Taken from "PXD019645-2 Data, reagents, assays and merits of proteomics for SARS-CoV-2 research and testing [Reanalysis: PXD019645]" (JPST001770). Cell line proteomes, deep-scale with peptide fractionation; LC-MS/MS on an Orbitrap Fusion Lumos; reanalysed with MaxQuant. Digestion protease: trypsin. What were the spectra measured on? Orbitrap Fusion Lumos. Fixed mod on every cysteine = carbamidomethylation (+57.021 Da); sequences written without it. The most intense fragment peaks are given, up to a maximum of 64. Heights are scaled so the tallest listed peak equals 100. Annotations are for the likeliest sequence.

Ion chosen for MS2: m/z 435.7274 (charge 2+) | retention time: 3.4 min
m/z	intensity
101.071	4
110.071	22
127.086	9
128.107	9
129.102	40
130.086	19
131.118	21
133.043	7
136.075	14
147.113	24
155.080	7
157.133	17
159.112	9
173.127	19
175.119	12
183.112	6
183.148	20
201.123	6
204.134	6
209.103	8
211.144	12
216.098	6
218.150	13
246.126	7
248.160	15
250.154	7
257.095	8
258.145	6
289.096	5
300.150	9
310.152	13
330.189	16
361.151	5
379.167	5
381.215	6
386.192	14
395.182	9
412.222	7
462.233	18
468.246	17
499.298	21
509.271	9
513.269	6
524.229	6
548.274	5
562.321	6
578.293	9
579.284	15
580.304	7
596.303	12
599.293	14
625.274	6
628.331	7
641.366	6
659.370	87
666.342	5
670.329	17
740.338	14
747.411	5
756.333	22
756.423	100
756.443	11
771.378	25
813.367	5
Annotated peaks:
110.071 imm H
129.102 y1-H2O
130.086 y1-NH3
147.113 y1
173.127 a2
183.112 b2-H2O
201.123 b2
258.145 y2-H2O
300.150 y4²⁺
310.152 internal TAH
386.192 y6²⁺
395.182 internal AHW
462.233 y3
599.293 y4
670.329 y5
771.378 y6
Hits: {"VTAHWEK": 0.95}
Chemical formula: C40H59N11O11; Explained intensity: 29%; Order not shown by the fragments: W5-E6